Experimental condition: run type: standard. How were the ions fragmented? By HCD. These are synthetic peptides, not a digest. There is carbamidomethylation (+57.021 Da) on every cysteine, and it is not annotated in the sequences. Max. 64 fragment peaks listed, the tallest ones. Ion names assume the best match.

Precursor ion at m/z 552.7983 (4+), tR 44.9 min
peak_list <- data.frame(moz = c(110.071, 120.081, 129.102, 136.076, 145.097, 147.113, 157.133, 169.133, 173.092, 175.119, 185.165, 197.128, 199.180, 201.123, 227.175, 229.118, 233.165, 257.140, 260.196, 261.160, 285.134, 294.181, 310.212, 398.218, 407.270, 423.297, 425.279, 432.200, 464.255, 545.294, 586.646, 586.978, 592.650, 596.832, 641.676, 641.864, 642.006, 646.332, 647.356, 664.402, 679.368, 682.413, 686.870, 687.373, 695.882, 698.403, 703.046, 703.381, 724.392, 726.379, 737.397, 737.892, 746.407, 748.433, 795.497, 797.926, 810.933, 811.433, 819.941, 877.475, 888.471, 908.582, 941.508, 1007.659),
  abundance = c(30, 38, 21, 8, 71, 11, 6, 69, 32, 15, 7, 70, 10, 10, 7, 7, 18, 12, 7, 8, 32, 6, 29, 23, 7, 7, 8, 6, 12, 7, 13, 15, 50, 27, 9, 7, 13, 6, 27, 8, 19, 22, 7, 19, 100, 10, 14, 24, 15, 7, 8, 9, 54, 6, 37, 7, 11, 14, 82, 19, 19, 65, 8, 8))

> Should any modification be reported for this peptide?
No, none.

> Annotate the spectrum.
175.119 = y1 +R, 596.832 = y9 2+, 647.356 = y10 2+ +T, 695.882 = y11 2+ +P, 464.255 = y11 3+, 746.407 = y12 2+ +T, 819.941 = y13 2+ +F, 888.471 = y14 2+ +H, 592.650 = y14 3+, 641.676 = y15 3+ +F, 679.368 = y16 3+ +L, 703.046 = y17 3+ +A, 173.092 = b2 +TA, 687.373 = y11-NH3 2+, 737.397 = y12-H2O 2+, 737.892 = y12-NH3 2+, 810.933 = y13-H2O 2+, 811.433 = y13-NH3 2+, 145.097 = a2, 233.165 = int LF-CO, 257.140 = int FH-CO, 261.160 = int LF, 285.134 = int FH, 398.218 = int LFH, 432.200 = int FHF, 110.071 = imm. H, 120.081 = imm. F, 136.076 = imm. Y, 642.006 = y15 3+ iso1, 703.381 = y17 3+ iso1

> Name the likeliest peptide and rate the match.
TALFHFTPTSFHLRYTLR
Certainty: very strong
Alternative assignments: none

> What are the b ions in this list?
b2.

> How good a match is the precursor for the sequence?
Calculated m/z: 552.7983; error: 0.0 ppm.

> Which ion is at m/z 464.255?
The annotation at m/z 464.255 is y11 3+, which stands for the last 11 residues (PTSFHLRYTLR), charge 3+.